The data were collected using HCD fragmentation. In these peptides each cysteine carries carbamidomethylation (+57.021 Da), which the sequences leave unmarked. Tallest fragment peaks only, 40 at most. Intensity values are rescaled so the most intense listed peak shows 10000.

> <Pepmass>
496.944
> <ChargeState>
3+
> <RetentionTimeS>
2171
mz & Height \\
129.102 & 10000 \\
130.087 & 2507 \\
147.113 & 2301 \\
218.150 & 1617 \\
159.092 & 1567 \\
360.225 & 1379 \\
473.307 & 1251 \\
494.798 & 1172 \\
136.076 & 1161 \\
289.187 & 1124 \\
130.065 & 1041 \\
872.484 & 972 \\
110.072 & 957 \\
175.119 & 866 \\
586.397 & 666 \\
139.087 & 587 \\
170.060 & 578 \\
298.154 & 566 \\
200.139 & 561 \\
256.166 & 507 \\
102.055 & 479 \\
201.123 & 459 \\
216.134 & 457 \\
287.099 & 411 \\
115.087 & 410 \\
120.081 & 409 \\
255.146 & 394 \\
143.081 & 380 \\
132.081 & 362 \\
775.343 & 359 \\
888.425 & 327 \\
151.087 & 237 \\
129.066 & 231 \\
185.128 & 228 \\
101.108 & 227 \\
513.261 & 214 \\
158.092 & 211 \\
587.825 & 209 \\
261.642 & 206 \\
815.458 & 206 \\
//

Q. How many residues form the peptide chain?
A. 14 residues.

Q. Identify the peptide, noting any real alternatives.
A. KWSSKGNDIIAAAK 0.99

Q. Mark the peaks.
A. y1-H2O at 129.10, y1-NH3 at 130.09, y1 at 147.11, y2 at 218.15, Imm-W at 159.09, y4 at 360.23, y5 at 473.31, y3 at 289.19, y9 at 872.48, y6 at 586.40, b2-NH3 at 298.15, y2-H2O at 200.14, int. IAA at 256.17, y2-NH3 at 201.12, int. SK at 216.13, int. GND at 287.10, int. AA-CO at 115.09, int. AA at 143.08, int. IA at 185.13, a1 at 101.11, b2++ at 158.09, y12++ at 587.83, y8 at 815.46

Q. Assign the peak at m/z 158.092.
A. m/z 158.092 is labelled b2++, which refers to the first 2 residues (KW), charge 2+.